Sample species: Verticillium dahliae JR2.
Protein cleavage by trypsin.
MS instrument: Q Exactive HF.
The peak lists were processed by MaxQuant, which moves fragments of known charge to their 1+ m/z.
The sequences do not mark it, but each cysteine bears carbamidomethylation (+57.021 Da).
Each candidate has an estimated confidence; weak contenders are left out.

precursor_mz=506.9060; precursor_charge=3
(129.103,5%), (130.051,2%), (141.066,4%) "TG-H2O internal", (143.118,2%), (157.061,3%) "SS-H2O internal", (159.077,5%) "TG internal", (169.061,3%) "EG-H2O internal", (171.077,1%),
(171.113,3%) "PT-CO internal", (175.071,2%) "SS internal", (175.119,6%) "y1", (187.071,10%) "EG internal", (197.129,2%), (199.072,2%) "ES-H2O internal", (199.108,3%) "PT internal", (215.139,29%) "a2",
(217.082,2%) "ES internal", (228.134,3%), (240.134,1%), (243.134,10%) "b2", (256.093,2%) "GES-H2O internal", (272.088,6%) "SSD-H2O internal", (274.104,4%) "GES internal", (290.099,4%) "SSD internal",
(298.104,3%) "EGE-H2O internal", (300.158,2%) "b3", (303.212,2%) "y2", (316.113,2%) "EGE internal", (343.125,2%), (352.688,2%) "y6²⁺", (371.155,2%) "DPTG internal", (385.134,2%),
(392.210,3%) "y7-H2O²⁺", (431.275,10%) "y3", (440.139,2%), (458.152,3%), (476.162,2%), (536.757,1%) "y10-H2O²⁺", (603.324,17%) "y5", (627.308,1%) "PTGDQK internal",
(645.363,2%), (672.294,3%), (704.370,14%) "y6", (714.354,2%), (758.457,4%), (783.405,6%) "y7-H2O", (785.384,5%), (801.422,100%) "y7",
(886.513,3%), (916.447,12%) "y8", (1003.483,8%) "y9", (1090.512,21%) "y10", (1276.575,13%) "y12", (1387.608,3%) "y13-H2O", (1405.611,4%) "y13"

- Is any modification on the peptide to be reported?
  No, there is none to report.

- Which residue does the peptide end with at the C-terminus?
  Arginine (R).

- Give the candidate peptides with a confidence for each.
  LEGESSDPTGDQKR (confidence 0.99)